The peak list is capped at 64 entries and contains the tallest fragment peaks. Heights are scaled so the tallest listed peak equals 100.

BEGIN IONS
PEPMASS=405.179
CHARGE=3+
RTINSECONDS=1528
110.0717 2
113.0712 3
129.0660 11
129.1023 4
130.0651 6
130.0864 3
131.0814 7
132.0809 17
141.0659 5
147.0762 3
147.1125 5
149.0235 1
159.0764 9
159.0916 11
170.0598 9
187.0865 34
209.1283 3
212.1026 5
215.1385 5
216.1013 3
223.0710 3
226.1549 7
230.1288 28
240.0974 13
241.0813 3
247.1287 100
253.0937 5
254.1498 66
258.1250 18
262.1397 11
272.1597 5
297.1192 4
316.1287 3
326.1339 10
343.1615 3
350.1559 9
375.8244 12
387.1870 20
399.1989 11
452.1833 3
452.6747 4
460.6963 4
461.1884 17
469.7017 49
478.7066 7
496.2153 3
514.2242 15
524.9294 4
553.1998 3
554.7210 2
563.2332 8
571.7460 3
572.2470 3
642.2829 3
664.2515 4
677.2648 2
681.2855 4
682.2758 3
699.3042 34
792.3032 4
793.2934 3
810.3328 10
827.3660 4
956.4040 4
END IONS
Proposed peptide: AWEQGQDHDK
Match confidence: secure, 99%
Modified residues: none | Cleavages seen: 9 of 9 | Species: Homo sapiens | Precursor neutral mass: 1212.515 Da | Order not fixed by the main ion series: none
Fragment ions: 147.1125 -> y1, 262.1397 -> y2, 399.1989 -> y3, 514.2242 -> y4, 642.2829 -> y5, 699.3042 -> y6, 350.1559 -> y6^2+, 827.3660 -> y7, 956.4040 -> y8, 478.7066 -> y8^2+, 571.7460 -> y9^2+, 258.1250 -> b2, 572.2470 -> b5, 129.1023 -> y1-H2O, 130.0864 -> y1-NH3, 496.2153 -> y4-H2O, 682.2758 -> y6-NH3, 810.3328 -> y7-NH3, 469.7017 -> y8-H2O^2+, 563.2332 -> y9-NH3^2+, 230.1288 -> a2, 110.0717 -> imm H, 159.0916 -> imm W

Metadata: Sample species: Homo sapiens. Protein cleavage by trypsin. Acquired with HCD fragmentation.